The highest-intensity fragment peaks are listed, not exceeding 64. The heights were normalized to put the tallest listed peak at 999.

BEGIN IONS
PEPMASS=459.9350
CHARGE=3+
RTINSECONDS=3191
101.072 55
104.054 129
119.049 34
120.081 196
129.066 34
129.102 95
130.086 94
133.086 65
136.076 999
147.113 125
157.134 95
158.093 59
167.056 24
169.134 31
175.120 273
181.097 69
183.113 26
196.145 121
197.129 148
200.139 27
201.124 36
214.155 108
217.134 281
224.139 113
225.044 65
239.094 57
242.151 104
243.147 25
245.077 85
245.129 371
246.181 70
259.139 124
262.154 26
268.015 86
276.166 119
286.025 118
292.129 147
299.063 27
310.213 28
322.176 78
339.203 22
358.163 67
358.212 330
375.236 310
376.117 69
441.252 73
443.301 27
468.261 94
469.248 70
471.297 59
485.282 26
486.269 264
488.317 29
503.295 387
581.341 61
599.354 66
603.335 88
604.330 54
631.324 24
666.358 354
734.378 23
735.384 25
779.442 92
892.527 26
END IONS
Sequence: QLPFLLYQVTR
Reliability: firm, 99%
Modified residues: none; Error: +1.1 ppm; Share of listed intensity explained: 71%; Backbone bonds with an ion: 9 of 10; From protein: Probable proline--tRNA ligase, mitochondrial (PARS2, Q7L3T8); Measured neutral mass: 1376.783 Da
Ion assignments: 101.072 [a1], 120.081 [imm F], 136.076 [imm Y], 158.093 [y1-NH3], 175.120 [y1], 183.113 [internal-VT-H2O], 201.124 [internal-VT], 214.155 [a2], 217.134 [internal-PF-CO], 224.139 [b2-H2O], 242.151 [b2], 243.147 [y4-H2O^2], 245.129 [internal-PF], 259.139 [y2-NH3], 276.166 [y2], 292.129 [internal-YQ], 322.176 [b3-NH3], 339.203 [b3], 358.212 [y3-NH3], 375.236 [y3], 468.261 [b4-H2O], 469.248 [b4-NH3], 471.297 [internal-LPFL], 485.282 [y4-H2O], 486.269 [b4], 503.295 [y4], 581.341 [b5-H2O], 599.354 [b5], 666.358 [y5], 779.442 [y6], 892.527 [y7]

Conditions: Sampled organism(s): Homo sapiens. Sample conditions: material: ejaculated spermatozoa. The proteins were cleaved with trypsin. The method of fragmentation was HCD.